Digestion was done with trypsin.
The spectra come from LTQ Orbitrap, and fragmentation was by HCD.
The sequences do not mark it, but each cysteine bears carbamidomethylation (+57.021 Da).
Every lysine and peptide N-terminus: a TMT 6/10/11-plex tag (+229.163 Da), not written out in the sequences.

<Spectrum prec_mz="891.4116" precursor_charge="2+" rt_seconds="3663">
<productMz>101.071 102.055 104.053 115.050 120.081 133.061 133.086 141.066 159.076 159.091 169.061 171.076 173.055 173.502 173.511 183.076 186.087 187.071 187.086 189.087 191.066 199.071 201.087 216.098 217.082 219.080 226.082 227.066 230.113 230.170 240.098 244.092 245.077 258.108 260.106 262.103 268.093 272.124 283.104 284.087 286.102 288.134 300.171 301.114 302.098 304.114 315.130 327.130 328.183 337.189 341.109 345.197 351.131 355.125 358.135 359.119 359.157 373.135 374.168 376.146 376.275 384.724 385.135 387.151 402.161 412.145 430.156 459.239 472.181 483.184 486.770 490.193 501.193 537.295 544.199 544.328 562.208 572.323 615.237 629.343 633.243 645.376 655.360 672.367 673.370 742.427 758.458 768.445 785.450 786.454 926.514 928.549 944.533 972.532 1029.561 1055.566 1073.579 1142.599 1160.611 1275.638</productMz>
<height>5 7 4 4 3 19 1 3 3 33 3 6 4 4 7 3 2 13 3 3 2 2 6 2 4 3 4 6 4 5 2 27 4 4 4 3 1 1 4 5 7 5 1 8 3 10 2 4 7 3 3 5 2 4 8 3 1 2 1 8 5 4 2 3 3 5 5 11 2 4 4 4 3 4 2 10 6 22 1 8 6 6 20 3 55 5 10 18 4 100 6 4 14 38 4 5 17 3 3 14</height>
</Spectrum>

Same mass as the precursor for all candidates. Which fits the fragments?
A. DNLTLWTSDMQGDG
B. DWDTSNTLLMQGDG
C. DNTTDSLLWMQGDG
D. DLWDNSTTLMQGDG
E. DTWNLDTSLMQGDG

(A)

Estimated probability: 99%
Ion assignments: 191.066 [y2]; 376.146 [y4]; 345.197 [b1]; 459.239 [b2]; 572.323 [b3]; 673.370 [b4]; 786.454 [b5]; 972.532 [b6]; 1073.579 [b7]; 1160.611 [b8]; 1275.638 [b9]; 173.055 [y2-18]; 358.135 [y4-18]; 359.119 [y4-17]; 655.360 [b4-18]; 768.445 [b5-18]; 1055.566 [b7-18]; 1142.599 [b8-18]; 544.328 [a3]; 645.376 [a4]; 758.458 [a5]; 944.533 [a6]; 171.076 [internal TS-18]; 186.087 [internal QG]; 189.087 [internal TS]; 260.106 [internal MQ]; 286.102 [internal TSD-18]; 288.134 [internal WT]; 300.171 [internal LW]; 301.114 [internal QGD]; 304.114 [internal TSD]; 490.193 [internal WTSD]; 101.071 [imm Q]; 104.053 [imm M]; 159.091 [imm W]; 230.170 [whole tag]